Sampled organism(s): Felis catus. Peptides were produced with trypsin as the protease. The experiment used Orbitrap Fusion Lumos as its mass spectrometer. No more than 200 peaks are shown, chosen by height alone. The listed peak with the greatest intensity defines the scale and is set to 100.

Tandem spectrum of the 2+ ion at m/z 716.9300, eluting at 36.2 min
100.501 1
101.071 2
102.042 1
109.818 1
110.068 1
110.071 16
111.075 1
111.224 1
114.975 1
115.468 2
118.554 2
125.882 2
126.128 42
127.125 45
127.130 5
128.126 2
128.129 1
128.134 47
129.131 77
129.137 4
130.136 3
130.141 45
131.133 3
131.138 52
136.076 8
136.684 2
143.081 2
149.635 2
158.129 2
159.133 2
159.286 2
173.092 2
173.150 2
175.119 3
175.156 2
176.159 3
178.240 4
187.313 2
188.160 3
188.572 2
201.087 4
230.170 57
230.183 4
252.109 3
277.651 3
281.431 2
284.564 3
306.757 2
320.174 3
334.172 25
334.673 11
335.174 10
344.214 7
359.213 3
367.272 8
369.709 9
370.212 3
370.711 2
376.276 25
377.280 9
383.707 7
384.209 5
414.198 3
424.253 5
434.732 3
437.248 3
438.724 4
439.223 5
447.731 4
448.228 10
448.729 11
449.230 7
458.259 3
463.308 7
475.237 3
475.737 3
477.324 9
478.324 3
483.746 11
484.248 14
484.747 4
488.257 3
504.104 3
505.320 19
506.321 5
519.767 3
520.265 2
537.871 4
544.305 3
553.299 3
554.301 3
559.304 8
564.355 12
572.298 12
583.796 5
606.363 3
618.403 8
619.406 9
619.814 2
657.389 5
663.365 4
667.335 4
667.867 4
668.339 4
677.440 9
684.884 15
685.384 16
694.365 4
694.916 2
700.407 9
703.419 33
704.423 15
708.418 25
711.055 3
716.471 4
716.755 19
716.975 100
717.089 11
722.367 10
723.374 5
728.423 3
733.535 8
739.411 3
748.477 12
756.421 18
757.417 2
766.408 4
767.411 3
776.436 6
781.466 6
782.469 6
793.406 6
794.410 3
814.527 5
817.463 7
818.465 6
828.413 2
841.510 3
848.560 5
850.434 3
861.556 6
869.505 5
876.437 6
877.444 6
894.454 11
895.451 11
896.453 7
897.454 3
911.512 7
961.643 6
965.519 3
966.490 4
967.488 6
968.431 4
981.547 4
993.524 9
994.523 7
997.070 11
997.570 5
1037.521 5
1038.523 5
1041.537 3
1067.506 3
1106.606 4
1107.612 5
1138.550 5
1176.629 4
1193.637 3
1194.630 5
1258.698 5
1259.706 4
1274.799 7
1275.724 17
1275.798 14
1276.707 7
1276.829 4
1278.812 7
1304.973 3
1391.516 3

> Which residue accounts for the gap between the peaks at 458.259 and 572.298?
The observed gap, 114.039, agrees with the residue mass of asparagine (N), 114.043.

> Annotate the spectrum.
126.128 reporter ion, 127.125 reporter ion, 127.130 reporter ion, 128.126 reporter ion, 128.129 reporter ion, 128.134 reporter ion, 129.131 reporter ion, 129.137 reporter ion, 130.136 reporter ion, 130.141 reporter ion, 131.133 reporter ion, 131.138 reporter ion, 230.170 cleaved tag, 344.214 b1, 376.276 y1, 377.280 y1 isotope, 458.259 b2, 463.308 y2, 544.305 a3, 564.355 y3, 572.298 b3, 657.389 a4, 677.440 y4, 685.384 b4, 708.418 p-17^2, 728.423 a5, 748.477 y5, 756.421 b5, 841.510 a6, 861.556 y6, 869.505 b6

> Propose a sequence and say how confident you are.
[TMT6plex]-NNNLAITSK[TMT6plex], probability 0.99

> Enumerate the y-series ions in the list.
y1, y2, y3, y4, y5 and y6.

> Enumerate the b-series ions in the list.
b1, b2, b3, b4, b5 and b6.

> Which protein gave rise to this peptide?
V-type proton ATPase subunit C (ATP6V1C1, A0ABI7Y5Y2), residues 29 to 37.